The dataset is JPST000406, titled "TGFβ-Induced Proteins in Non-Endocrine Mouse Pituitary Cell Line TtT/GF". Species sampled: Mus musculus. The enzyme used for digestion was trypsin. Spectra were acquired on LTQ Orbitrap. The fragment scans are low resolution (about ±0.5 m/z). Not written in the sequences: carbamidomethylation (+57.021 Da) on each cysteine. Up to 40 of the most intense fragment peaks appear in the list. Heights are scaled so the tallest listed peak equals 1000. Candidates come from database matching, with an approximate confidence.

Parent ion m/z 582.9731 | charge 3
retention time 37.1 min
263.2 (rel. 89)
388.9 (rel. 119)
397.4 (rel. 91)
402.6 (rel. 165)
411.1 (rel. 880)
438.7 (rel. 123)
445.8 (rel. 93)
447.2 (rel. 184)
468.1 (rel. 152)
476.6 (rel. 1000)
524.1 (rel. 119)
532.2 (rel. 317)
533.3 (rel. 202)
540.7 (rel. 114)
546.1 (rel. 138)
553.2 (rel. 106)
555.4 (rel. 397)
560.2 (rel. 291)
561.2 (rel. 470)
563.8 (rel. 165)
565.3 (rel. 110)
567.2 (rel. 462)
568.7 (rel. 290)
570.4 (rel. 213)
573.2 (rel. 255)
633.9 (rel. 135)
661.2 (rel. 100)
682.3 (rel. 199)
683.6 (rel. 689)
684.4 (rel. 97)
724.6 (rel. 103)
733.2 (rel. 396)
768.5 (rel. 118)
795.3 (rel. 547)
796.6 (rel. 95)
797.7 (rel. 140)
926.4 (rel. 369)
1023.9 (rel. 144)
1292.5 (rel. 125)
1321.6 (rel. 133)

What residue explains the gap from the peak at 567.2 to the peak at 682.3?
The two peaks differ by 115.1; this matches aspartate (D), residue mass 115.0.

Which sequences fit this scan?
R[+6.0201]K[+6.0201]EEEHMIDWVEK[+6.0201] (99%)

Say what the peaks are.
411.1  b6^2
476.6  b7^2
532.2  y8^2
555.4  b4
567.2  y4
661.2  y10^2
682.3  y5
683.6  b10^2
724.6  b11-18^2
733.2  b11^2
795.3  y6
797.7  b12^2
926.4  y7
1321.6  y10

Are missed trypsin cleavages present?
No, none.

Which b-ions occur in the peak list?
b4, b6, b7, b10, b11 and b12.